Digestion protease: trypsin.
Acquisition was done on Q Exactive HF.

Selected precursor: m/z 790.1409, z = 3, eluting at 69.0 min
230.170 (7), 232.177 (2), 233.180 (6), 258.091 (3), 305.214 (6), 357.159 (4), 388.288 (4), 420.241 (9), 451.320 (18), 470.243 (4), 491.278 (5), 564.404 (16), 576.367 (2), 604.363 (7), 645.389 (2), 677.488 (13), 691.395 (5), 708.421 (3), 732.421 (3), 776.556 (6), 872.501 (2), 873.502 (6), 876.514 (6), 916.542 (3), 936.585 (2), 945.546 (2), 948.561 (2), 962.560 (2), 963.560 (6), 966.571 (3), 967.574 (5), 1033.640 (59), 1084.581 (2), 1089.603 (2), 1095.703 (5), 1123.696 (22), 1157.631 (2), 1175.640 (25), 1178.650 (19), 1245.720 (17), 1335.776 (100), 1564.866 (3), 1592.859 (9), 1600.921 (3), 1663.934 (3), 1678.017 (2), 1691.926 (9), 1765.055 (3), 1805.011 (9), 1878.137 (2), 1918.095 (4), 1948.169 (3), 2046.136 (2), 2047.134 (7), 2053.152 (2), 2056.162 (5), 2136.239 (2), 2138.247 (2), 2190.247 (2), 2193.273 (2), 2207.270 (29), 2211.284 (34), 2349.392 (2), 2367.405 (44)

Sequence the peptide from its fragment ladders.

A precursor at m/z 790.1409 with charge 3+ means a neutral mass of 2367.401 Da.

Reading from the C-terminal end, the y series starts at water plus a proton (19.018):
y1 451.320: +432.302 = K(+304.21)
y2 564.404: +113.084 = L/I
y3 677.488: +113.084 = L/I
y4 776.556: +99.068 = V
y5 936.585: +160.029 = C(+57.02)
y6 1033.640: +97.055 = P
y8 1245.720: +212.080 = a gap consistent with D + P
y9 1678.017: +432.297 = K(+304.21)
y10 1765.055: +87.038 = S
y11 1878.137: +113.082 = L/I
Intact peptide (MH+) less the final y ion: 490.27 = a gap consistent with W, or A + D, or E + G, after taking off the terminal +304.21

b ions, from the N-terminus, starting at a proton (1.007):
b1 420.241: +419.234 = D with the terminal +304.21
b2 491.278: +71.037 = A
b3 604.363: +113.085 = L/I
b4 691.395: +87.032 = S
b5 1123.696: +432.301 = K(+304.21)
b7 1335.776: +212.080 = a gap consistent with D + P
b9 1592.859: +257.083 = a gap consistent with C(+57.02) + P, or E + Q
b10 1691.926: +99.067 = V
b11 1805.011: +113.085 = L/I
b12 1918.095: +113.084 = L/I
Last b ion to MH+ minus water: 432.30 = K(+304.21)

Together the steps give (tmtpro)-DALSK(tmtpro){212.080}PC(cam)VLLK(tmtpro), with each open stretch written as its mass. L is written for L/I.

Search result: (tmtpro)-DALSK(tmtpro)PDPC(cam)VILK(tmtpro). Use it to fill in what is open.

212.080 = PD (calculated 212.080)
Peptide mass: 2367.402 Da (calculated).

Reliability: 99%
Marked peaks:
b7: 1335.78
y6: 1033.64
b5: 1123.70
y1: 451.32
y8: 1245.72
y2: 564.40
y3: 677.49
b9: 1592.86
b11: 1805.01
b10: 1691.93
b1: 420.24
b3: 604.36
intact tag: 305.21
y4: 776.56
a5: 1095.70
b4: 691.40
b2: 491.28
internal PC(cam)V: 357.16
internal PC(cam)VI: 470.24
b12: 1918.10
internal SK(tmtpro)PD: 732.42
a10: 1663.93
a9: 1564.87
internal PC(cam): 258.09
y10: 1765.06
y12-NH3^2: 966.57
y5: 936.59
y9: 1678.02
y11: 1878.14
a3: 576.37
internal K(tmtpro)PD: 645.39